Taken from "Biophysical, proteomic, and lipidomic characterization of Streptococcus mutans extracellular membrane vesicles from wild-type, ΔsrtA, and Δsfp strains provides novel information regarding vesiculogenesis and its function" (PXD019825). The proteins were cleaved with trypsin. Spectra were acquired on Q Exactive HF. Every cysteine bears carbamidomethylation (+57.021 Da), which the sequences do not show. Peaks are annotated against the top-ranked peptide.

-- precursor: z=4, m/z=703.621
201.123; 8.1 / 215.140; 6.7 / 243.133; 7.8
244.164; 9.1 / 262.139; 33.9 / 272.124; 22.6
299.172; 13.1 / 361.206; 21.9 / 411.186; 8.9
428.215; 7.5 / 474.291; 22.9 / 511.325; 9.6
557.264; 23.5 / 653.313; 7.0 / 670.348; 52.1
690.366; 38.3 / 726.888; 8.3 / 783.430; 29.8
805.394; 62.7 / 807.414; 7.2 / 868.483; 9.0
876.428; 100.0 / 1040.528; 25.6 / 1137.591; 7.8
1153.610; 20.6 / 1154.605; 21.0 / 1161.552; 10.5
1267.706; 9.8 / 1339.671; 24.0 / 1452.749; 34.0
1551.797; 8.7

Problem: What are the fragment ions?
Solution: 262.139 -> y2 +DK, 361.206 -> y3 +V, 474.291 -> y4 +L, 690.366 -> y6 +SE, 805.394 -> y7 +D, 876.428 -> y8 +A, 1161.552 -> y11 +GDI, 299.172 -> b3 +ANL, 428.215 -> b4 +E, 557.264 -> b5 +E, 670.348 -> b6 +I, 783.430 -> b7 +L, 1339.671 -> b12, 1452.749 -> b13 +L, 726.888 -> b13^2, 411.186 -> b4-NH3, 653.313 -> b6-NH3, 215.140 -> internal LE-CO, 243.133 -> internal LE, 272.124 -> internal VGD

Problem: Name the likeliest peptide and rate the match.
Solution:
#1 ANLEEILGDRVELVVGDIADSELVDK | 99%

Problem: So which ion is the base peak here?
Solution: The signal at m/z 876.428 corresponds to y8, namely the last 8 residues (ADSELVDK), charge 1+.